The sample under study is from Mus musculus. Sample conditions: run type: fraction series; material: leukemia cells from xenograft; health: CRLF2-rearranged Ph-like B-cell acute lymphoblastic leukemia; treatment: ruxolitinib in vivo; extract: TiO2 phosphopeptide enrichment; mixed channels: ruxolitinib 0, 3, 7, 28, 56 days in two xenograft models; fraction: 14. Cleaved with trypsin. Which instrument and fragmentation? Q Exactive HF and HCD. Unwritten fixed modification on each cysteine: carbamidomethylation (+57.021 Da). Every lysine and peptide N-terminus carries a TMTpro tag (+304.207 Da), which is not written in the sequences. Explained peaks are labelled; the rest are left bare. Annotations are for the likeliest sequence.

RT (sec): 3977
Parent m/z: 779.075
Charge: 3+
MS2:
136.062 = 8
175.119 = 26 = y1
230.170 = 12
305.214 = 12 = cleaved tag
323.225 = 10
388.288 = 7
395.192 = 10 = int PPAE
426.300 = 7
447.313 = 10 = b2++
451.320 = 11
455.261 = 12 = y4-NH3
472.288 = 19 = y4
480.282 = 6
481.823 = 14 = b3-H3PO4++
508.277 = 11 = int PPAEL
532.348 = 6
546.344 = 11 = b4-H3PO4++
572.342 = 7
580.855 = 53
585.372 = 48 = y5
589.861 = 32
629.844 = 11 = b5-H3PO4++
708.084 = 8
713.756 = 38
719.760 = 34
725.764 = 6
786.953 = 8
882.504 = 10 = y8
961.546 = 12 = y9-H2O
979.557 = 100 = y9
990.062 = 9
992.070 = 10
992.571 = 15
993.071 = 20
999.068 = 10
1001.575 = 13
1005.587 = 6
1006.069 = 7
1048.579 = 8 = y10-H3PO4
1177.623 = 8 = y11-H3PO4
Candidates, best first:
* KRS(ph)ES(ph)PPAELPSLR	very strong, 99%
Modifications: phosphorylation on S3 and phosphorylation on S5
Elemental formula: C83[13C]14H167N23[15N]4O34P2
Calculated monoisotopic mass: 2334.1995 Da
Bonds covered: 6 of 13
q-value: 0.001
Source protein: E3 ubiquitin-protein ligase TRIP12 (Trip12, G5E870)
Protein positions: 308-321
Measured neutral mass: 2334.203 Da
Stretches of unproven order: K1-R2, S3-S5, P7-E9, P11-L13